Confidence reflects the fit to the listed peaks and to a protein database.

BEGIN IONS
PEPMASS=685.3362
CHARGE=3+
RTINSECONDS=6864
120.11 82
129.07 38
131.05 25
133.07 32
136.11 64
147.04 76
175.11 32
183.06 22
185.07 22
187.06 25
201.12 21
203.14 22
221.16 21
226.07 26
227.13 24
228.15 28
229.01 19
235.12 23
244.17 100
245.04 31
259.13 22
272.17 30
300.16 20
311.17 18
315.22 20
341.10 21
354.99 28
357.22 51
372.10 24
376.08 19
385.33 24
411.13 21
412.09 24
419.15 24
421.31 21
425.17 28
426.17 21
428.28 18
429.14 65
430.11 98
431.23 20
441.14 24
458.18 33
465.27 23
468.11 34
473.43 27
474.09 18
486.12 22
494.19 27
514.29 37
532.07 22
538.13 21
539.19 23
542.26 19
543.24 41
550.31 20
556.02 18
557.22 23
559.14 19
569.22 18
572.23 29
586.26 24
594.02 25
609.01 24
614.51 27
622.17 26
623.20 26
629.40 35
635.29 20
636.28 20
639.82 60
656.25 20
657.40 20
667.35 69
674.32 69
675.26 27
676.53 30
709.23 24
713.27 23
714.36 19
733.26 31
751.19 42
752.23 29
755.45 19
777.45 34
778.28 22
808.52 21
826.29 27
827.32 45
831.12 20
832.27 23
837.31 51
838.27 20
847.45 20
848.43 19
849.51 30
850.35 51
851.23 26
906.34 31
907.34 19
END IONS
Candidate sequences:
1) SSM[Oxidation]TAEQVLNAEC[Carbamidomethyl]FLLPK [secure]
Molecular formula: C88H144N22O30S2
Calculated mass: 2052.9860 Da
Precursor error: +0.4 ppm
Taxon: Mus musculus
Observed mass: 2052.987 Da
Stretches of unproven order: M3-A5, E6-Q7, L9-N10, A11-E12, C13-L15, P17-K18
Peak assignments:
120.11 → Imm-F
129.07 → y1-H2O
147.04 → y1 or a2
175.11 → b2
244.17 → y2
357.22 → y3
494.19 → b5
539.19 → b10++
733.26 → b7-H2O
751.19 → b7
777.45 → y6
778.28 → y6 isotope
849.51 → b15++
850.35 → b8
851.23 → b8 isotope
906.34 → y7 or b16++

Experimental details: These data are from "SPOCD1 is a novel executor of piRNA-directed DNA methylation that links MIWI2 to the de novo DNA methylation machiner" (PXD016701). Organism(s): Mus musculus. Recorded for this sample: material: foetal testis; time: embryonic day 16.5; genotype: Spocd1 HA-tagged (Spocd1HA/+); treatment: benzonase; extract: anti-HA immunoprecipitation. The proteins underwent trypsin digestion. Fragmentation: HCD; instrument: Orbitrap Fusion Lumos. Fragment m/z values are accurate only to about 0.5.